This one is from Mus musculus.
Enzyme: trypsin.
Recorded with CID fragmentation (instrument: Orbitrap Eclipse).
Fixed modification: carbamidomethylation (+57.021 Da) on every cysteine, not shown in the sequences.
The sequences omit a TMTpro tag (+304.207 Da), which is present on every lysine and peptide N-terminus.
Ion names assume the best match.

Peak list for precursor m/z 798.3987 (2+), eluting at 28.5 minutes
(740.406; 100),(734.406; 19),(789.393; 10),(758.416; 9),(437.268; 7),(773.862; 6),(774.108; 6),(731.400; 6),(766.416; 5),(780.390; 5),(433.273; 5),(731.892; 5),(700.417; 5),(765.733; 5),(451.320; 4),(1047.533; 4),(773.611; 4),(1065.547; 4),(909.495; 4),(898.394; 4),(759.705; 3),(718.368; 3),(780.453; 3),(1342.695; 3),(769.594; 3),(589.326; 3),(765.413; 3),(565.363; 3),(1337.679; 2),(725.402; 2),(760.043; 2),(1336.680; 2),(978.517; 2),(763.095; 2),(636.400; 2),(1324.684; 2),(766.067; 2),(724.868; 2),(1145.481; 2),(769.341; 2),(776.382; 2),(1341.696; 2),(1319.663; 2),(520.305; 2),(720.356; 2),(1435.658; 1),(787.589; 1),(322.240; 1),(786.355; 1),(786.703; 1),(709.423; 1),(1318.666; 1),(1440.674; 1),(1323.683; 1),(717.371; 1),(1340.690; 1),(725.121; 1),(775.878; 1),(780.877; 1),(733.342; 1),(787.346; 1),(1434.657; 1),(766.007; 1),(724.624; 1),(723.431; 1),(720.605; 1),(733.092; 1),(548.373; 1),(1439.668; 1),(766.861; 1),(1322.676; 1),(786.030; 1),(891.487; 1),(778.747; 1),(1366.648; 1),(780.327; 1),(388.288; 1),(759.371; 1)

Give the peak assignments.
- b1, 433.273
- y1, 451.320
- b2, 520.305
- y2, 565.363
- b3-H3PO4, 589.326
- y3, 636.400
- b4-H3PO4, 718.368
- y4, 723.431
- y5, 780.453
- prec-H2O 2+, 789.393
- y6-H2O, 891.487
- y6, 909.495
- y7-H3PO4, 978.517
- y8-H3PO4, 1065.547
- b8, 1145.481

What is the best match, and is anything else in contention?
QSS[Phospho]EGSANK [confident]

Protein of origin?
ERBB receptor feedback inhibitor 1 (Errfi1, Q99JZ7), residues 366 to 374.

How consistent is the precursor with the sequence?
With a calculated m/z of 798.3997, the error comes to -1.3 ppm.

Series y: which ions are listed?
y1, y2, y3, y4, y5 and y6.

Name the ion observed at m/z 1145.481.
The ion b8 accounts for m/z 1145.481: the first 8 residues (QSSEGSAN), charge 1+.